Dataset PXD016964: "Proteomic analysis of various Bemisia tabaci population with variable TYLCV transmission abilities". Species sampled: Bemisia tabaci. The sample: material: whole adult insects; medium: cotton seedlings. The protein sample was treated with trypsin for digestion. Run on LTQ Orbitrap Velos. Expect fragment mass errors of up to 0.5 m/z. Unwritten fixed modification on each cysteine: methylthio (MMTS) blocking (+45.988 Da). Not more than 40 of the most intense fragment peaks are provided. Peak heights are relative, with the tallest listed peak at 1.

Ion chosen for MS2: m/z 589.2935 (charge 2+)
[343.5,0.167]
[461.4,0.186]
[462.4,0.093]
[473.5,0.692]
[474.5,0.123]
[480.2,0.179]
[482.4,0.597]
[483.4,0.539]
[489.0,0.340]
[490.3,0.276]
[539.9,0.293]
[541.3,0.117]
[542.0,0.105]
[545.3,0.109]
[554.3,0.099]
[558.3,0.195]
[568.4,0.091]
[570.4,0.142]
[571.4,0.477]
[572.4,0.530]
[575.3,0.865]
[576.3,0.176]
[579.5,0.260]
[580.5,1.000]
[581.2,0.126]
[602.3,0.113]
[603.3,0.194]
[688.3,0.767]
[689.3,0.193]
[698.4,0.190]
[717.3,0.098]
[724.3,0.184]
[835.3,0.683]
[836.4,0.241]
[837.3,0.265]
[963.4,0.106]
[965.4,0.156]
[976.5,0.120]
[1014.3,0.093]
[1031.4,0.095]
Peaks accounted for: {"575.3": "y(5)", "688.3": "y(6)", "835.3": "y(7)", "963.4": "y(8)", "482.4": "y(8)(2+)", "539.9": "y(9)(2+)", "490.3": "b(4)", "603.3": "b(5)", "717.3": "b(6)", "1031.4": "b(9)", "580.5": "precursor-H2O(2+)", "576.3": "y(5) iso1", "689.3": "y(6) iso1", "836.4": "y(7) iso1"}
Assignment: VDQFLNNEAK
Probability: 0.99
PTMs: none
Molecular formula: C51H80N14O18
Calculated monoisotopic mass: 1176.5775 Da
Explained intensity: 50%
Bond coverage: 7 of 9
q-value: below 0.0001
From protein: 6-phosphogluconate dehydrogenase, decarboxylating (BEMITA_LOCUS4717, A0A7S5HG05)
Location: 40-49
Order not fixed by the main ion series: N7-A9